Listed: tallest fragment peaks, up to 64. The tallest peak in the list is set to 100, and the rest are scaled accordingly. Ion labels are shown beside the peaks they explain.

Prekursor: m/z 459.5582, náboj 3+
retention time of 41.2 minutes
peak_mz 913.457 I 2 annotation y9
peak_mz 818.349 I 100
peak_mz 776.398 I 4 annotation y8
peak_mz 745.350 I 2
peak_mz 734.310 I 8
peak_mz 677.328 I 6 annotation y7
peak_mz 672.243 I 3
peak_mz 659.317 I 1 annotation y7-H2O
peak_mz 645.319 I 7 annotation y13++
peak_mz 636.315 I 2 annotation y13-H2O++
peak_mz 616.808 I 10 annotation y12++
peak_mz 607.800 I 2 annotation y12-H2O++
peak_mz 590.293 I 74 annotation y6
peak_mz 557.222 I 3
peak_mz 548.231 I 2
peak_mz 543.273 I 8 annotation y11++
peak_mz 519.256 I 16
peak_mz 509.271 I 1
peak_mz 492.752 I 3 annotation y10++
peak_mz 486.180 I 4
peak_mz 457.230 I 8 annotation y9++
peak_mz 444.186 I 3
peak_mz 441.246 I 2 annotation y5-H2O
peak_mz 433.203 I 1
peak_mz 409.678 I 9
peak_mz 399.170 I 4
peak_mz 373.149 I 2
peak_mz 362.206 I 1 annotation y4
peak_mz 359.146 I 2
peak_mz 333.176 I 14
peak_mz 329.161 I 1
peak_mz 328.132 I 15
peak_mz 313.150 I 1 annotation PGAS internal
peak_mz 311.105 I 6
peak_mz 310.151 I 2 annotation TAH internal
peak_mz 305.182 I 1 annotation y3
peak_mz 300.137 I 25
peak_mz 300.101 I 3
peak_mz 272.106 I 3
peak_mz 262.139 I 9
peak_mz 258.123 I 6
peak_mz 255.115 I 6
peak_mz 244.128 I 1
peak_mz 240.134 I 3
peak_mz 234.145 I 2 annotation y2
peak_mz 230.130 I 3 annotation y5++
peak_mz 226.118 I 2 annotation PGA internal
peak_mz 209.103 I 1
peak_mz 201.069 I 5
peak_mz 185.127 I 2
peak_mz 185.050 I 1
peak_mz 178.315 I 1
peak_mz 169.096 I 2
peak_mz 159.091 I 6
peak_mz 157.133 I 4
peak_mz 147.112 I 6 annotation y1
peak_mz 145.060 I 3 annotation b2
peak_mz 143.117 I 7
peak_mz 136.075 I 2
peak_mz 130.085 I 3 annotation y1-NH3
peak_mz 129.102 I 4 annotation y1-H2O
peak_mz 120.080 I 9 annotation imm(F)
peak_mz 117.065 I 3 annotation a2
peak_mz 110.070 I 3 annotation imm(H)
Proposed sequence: SGFTAHVSMPGASK
Certainty: confident, 99%
PTMs: none
Molecular formula: C59H93N17O19S
Precursor error: -1.9 ppm
Matched intensity: 38%
Neutral mass: 1375.653 Da
Order not shown by the fragments: none

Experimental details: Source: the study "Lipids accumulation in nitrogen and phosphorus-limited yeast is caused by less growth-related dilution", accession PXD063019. Organisms in this study: Yarrowia lipolytica and Rhodotorula toruloides. Conditions of this sample: strain: IFO0880; material: cells; method: label-free data-dependent acquisition, Orbitrap Fusion Lumos. Digestion protease: trypsin. Fragmentation: HCD.